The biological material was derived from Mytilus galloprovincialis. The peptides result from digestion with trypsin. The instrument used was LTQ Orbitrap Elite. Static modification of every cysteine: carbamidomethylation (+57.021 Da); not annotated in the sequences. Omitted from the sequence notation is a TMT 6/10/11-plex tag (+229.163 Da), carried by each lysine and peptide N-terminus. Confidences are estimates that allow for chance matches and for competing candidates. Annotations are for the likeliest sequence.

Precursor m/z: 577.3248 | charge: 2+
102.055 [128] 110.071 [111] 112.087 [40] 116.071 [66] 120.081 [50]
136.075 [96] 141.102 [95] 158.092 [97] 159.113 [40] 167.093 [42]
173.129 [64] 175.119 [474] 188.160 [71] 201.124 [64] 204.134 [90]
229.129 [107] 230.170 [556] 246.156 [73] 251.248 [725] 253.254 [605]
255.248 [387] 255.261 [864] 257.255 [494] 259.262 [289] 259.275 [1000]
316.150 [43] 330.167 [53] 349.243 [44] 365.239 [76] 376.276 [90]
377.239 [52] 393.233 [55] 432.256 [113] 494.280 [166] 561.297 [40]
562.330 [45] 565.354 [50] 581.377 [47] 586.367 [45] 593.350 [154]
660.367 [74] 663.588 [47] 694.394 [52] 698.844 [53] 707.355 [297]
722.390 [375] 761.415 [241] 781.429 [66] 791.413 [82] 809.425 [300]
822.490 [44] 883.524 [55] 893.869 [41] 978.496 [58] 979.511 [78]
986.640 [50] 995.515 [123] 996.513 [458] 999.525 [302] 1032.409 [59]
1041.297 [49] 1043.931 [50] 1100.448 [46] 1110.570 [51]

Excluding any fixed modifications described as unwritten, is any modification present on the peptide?
No reportable modification.

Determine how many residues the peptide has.
8 residues.

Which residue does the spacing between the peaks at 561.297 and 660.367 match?
Difference 99.070, in line with valine (V) (residue mass 99.068).

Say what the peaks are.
[(102.055, "E immonium"), (112.087, "R-NH3 immonium"), (136.075, "Y immonium"), (158.092, "y1-NH3"), (175.119, "y1"), (229.129, "y2-NH3"), (230.170, "tag ion"), (246.156, "y2"), (316.150, "internal VES"), (330.167, "internal TVE"), (365.239, "a1"), (393.233, "b1"), (432.256, "y4"), (494.280, "b2"), (561.297, "y5"), (565.354, "a3"), (593.350, "b3"), (660.367, "y6"), (694.394, "a4"), (722.390, "b4"), (761.415, "y7"), (781.429, "a5"), (791.413, "b5-H2O"), (809.425, "b5")]

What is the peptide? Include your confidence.
- YTVESVAR (confidence 99%)